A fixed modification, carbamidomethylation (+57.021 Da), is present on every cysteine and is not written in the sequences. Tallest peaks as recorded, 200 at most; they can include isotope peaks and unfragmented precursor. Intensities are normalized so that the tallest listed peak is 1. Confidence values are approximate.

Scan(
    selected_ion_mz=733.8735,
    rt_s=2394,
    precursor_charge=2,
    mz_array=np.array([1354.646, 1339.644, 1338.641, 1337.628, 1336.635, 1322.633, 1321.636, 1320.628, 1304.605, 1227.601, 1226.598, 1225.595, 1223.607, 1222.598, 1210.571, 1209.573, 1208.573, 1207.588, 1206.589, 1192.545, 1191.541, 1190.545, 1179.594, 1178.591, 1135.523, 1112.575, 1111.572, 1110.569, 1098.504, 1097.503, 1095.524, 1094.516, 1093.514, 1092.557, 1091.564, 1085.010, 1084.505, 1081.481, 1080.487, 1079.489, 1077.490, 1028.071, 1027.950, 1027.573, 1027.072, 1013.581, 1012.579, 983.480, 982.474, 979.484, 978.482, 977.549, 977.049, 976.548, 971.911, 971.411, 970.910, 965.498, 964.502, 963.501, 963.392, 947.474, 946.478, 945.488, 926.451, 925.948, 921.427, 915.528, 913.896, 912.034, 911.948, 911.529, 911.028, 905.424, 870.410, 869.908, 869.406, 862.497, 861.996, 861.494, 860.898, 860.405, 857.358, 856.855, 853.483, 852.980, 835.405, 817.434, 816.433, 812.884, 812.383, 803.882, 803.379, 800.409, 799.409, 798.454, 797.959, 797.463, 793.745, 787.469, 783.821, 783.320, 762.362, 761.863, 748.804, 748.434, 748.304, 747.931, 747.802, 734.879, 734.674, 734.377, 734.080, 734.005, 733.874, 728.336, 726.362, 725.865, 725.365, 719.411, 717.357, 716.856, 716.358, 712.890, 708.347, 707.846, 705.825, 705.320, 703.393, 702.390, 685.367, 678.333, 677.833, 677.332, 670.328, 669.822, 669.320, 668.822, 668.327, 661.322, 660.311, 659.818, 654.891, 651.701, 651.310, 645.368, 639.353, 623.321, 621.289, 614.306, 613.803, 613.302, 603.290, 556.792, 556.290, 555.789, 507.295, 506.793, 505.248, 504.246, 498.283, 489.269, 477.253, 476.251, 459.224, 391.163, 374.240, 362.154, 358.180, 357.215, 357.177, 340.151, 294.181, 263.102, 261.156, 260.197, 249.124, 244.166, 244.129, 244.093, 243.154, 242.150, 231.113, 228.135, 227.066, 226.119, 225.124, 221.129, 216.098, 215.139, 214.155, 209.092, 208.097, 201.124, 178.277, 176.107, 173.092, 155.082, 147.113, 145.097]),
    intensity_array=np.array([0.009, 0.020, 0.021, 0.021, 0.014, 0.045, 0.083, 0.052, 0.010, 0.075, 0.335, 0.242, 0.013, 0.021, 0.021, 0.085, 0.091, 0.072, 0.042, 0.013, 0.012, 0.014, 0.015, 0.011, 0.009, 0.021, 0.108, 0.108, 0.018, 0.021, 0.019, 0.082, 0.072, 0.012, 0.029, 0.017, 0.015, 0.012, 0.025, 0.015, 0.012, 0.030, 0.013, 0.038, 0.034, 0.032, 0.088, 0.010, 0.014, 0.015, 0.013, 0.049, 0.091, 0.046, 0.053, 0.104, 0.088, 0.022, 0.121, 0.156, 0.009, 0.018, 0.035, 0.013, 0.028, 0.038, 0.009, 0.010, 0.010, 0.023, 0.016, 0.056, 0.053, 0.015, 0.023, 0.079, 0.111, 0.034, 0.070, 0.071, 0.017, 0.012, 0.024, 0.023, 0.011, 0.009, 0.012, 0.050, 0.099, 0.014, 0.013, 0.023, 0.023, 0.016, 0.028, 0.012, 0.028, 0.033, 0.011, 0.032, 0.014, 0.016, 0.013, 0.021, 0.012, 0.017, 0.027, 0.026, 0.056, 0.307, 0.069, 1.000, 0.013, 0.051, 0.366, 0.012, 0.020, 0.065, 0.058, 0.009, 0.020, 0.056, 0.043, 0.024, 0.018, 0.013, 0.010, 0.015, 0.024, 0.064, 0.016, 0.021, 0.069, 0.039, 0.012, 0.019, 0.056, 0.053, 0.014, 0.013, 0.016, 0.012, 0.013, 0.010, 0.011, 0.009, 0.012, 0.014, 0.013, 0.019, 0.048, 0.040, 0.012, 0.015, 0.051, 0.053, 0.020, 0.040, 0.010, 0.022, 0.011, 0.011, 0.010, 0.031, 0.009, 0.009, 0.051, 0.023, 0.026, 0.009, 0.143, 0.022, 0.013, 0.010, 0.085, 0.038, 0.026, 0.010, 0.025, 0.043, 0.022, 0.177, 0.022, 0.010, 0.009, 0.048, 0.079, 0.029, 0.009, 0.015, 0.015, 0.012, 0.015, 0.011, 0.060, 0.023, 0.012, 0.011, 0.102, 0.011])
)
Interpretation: LQDFFNGRDLNK
Conf.: 0.99
Could also be: none
Modifications: none; Elemental formula: C65H99N19O20; Calculated mass: 1465.7314 Da; Precursor error: +0.7 ppm; Bond coverage: 11 of 11; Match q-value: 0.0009; Precursor neutral mass: 1465.732 Da; Cleavage: one end was not made by the enzyme; Residues the ladder does not order: none
Peak identities: y1 147.113, y2 261.156, y3 374.240, y4 489.269, y5 645.368, y6 702.390, y7 816.433, y8 963.501, y9 1110.569, y9^2 555.789, y10 1225.595, y10^2 613.302, y11^2 677.332, b2 242.150, b3 357.177, b4 504.246, b5 651.310, b8 978.482, b9 1093.514, b10 1206.589, b11 1320.628, y2-NH3 244.129, y3-NH3 357.215, y6-NH3 685.367, y7-NH3 799.409, y8-H2O 945.488, y8-NH3 946.478, y10-H2O 1207.588, y10-NH3 1208.573, y11-NH3 1336.635, y11-H2O^2 668.327, y11-NH3^2 668.822, b2-NH3 225.124, b3-NH3 340.151, a2 214.155, a4 476.251, a5 623.321, a10 1178.591, precursor-NH3^2 725.365, precursor^2 733.874, int QD-CO 216.098, int LN 228.135, int QD 244.093, int DF 263.102, int QDF 391.163, b2 13C 243.154, b3 13C 358.180, a4 13C 477.253, b4 13C 505.248, y9^2 13C 556.290, y9^2 13C2 556.792, y10^2 13C 613.803, y10^2 13C2 614.306, y11-NH3^2 13C 669.320, y11-NH3^2 13C2 669.822, y11-NH3^2 13C3 670.328, y6 13C 703.393, precursor-NH3^2 13C 725.865, precursor-NH3^2 13C2 726.362, y7-NH3 13C 800.409, y7 13C 817.434, y8-NH3 13C 947.474, y8 13C 964.502, y8 13C2 965.498, b8 13C 979.484, b9 13C 1094.516, b9 13C2 1095.524, y9 13C 1111.572, y9 13C2 1112.575, a10 13C 1179.594, y10-NH3 13C 1209.573, y10-NH3 13C2 1210.571, y10 13C 1226.598, y10 13C2 1227.601, b11 13C 1321.636, b11 13C2 1322.633, y11-NH3 13C 1337.628, y11-NH3 13C2 1338.641, y11-NH3 13C3 1339.644

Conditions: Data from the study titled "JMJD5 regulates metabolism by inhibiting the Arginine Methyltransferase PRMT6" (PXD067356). The study's record names Homo sapiens and Mus musculus. enzyme=trypsin. Mass spectrometer Orbitrap Fusion Lumos, fragmentation HCD.